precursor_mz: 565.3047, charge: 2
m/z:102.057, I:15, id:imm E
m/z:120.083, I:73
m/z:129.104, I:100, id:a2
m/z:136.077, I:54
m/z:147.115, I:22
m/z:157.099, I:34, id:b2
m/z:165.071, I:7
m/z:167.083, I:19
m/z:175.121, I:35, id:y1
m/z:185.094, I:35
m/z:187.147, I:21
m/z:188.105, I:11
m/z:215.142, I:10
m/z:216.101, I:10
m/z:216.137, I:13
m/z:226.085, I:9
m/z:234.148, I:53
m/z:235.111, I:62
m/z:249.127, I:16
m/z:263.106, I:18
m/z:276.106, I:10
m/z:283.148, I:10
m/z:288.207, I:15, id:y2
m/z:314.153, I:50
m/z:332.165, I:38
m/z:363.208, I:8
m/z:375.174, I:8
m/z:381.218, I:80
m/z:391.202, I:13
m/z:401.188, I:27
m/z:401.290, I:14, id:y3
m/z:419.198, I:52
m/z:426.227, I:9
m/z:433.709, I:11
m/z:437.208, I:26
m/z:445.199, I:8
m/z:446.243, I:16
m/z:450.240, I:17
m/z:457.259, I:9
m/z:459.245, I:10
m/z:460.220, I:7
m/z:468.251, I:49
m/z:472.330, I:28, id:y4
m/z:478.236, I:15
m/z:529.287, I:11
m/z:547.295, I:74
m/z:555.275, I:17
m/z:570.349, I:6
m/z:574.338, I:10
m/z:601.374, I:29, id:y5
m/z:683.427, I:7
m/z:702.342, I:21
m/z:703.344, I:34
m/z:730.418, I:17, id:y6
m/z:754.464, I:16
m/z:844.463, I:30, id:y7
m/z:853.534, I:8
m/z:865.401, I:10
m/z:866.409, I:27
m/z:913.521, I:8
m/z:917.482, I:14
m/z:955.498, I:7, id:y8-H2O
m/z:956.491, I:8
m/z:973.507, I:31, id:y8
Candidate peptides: {"GVENEEALIR": 0.99}
Elemental formula: C47H80N14O18 | Intensity explained: 23% | Source protein: Glycosyltransferase (KII88_06705, A0AB35G0J3) | Organism: Leuconostoc gelidum

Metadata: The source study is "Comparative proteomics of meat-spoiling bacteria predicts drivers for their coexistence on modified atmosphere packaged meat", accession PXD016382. Conditions of this sample: material: bacterial cells; medium: meat simulation medium; time: exponential growth phase. Enzyme: trypsin. These are HCD spectra acquired on Q Exactive HF-X.